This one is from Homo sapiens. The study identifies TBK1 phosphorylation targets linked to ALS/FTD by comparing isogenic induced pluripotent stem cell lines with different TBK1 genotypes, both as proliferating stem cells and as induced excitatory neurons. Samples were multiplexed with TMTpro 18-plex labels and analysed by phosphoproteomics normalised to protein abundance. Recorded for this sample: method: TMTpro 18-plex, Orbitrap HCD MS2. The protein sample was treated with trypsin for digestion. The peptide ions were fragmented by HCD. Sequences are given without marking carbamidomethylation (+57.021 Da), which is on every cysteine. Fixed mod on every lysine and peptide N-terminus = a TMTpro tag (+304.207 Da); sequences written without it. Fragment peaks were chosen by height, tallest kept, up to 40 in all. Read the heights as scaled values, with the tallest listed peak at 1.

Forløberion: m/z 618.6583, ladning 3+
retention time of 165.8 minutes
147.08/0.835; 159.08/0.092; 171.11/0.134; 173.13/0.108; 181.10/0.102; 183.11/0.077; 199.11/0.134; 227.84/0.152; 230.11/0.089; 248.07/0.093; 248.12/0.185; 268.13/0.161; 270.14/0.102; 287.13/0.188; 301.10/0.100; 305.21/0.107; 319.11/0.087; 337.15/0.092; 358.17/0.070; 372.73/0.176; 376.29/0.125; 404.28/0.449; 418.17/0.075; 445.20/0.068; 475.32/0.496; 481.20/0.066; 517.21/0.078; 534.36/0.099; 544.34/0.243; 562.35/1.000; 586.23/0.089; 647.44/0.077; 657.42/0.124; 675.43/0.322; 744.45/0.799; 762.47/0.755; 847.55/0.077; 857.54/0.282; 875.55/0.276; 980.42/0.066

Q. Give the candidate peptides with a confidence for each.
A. VASISLPTSCASAGTQ
Posterior probability: 99%

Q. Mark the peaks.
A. b3 at 562.35, y1 at 147.08, b5-H2O at 744.45, b5 at 762.47, b2 at 475.32, b1 at 404.28, b4 at 675.43, b6-H2O at 857.54, b6 at 875.55, b3-H2O at 544.34, y3-H2O at 287.13, y2 at 248.12, int PT at 199.11, int PT-CO at 171.11, a1 at 376.29, b4-H2O at 657.42, tag ion at 305.21, int PT-H2O at 181.10, int SCA-H2O at 301.10, a3 at 534.36, int SC at 248.07, int AS at 159.08, y2-H2O at 230.11, int SCA at 319.11, int PTSCA at 517.21, a6 at 847.55, a4 at 647.44, y4-H2O at 358.17, y5-H2O at 445.20

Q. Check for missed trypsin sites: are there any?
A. None.

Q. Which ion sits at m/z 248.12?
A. That's y2 at m/z 248.12, in other words the last 2 residues (TQ), charge 1+.

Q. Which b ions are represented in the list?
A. b1, b2, b3, b4, b5 and b6.